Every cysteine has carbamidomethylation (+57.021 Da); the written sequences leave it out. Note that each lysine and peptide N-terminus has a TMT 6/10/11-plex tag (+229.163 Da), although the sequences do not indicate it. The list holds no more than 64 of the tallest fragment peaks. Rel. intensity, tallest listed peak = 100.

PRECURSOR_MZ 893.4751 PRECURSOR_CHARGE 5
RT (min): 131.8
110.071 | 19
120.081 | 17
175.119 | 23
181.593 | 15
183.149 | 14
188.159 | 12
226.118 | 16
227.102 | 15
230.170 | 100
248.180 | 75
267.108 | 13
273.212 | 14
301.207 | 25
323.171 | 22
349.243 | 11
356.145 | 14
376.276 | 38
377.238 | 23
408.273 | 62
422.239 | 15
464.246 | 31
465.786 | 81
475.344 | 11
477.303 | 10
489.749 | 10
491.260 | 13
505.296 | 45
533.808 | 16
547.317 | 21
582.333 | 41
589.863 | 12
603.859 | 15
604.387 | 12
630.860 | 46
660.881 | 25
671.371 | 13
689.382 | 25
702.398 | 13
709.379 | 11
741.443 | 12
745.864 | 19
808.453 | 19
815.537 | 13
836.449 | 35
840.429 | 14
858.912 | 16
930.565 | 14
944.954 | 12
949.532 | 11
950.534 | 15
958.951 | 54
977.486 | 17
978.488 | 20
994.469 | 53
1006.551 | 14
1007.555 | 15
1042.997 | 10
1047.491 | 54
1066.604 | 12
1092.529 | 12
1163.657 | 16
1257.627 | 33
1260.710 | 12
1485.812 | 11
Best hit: EEEEEEKEPEAEAPVPPQVSVEVALPPPVEHEVK (prob. 90%)
PTMs: only the fixed ones
Elemental formula: C190[13C]12H319N42[15N]3O67
Error: +3.1 ppm
Intensity explained: 37%
Cleavages seen: 13 of 33
Fragment matches:
y1: 376.276
y2: 475.344
y3: 604.387
y4: 741.443
y7: 1066.604
y7²⁺: 533.808
y8: 1163.657
y8²⁺: 582.333
y9: 1260.710
y9²⁺: 630.860
b8²⁺: 745.864
b10²⁺: 858.912
b12²⁺: 958.951
b13²⁺: 994.469
b14²⁺: 1042.997
b15²⁺: 1092.529
internal PPQ: 323.171
internal EPE: 356.145
internal VPPQ: 422.239
imm. H: 110.071
cleaved tag: 230.170

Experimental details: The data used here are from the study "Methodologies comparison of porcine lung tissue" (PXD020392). Biological source: Sus scrofa domesticus. Sample conditions: material: lung tissue; tmt mix: control and hydrogen sulfide inhalation lung samples; fraction: fraction 4. Proteolysis: trypsin. Spectra were acquired by HCD fragmentation; the instrument was Orbitrap Fusion Lumos.